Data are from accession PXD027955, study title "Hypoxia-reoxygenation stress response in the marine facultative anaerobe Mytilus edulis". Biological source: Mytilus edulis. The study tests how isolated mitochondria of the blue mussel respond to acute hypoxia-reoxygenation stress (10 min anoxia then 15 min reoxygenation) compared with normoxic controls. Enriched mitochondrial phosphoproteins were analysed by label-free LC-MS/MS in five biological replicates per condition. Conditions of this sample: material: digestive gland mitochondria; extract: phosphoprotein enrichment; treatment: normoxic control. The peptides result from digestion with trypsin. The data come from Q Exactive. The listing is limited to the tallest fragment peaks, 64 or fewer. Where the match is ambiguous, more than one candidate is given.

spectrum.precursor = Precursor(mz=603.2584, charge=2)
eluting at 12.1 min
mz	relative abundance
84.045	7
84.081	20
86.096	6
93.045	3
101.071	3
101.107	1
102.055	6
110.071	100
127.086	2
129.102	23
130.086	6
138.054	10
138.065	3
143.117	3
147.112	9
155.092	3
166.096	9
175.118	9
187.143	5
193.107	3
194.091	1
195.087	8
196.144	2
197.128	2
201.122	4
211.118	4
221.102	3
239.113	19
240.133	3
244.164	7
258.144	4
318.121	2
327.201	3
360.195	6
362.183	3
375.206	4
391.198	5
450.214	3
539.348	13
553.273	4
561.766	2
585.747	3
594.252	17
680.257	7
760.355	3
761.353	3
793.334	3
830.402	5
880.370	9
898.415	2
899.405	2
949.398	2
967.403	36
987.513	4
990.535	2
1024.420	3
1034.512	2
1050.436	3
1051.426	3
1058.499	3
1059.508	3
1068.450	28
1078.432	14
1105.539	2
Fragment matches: 175.118: y(1) +R, 680.257: y(5), 793.334: y(6) +L, 880.370: y(7) +S, 967.403: y(8) +S, 1068.450: y(9) +T, 239.113: b(2) +HT, 318.121: y(2)-NH3, 949.398: y(8)-H2O, 1050.436: y(9)-H2O, 1051.426: y(9)-NH3, 221.102: b(2)-H2O, 211.118: a(2), 594.252: precursor-H2O 2+, 201.122: int(SL), 86.096: imm L/I, 110.071: imm H
What it could be:
  HTSSLC(+57.02)NAC(+57.02)R | very high, 99%
PTMs: carbamidomethylation on C6 and carbamidomethylation on C9 | Calculated mass: 1204.5077 Da | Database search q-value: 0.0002 | Protein's organism: Mytilus edulis | Precursor neutral mass: 1204.502 Da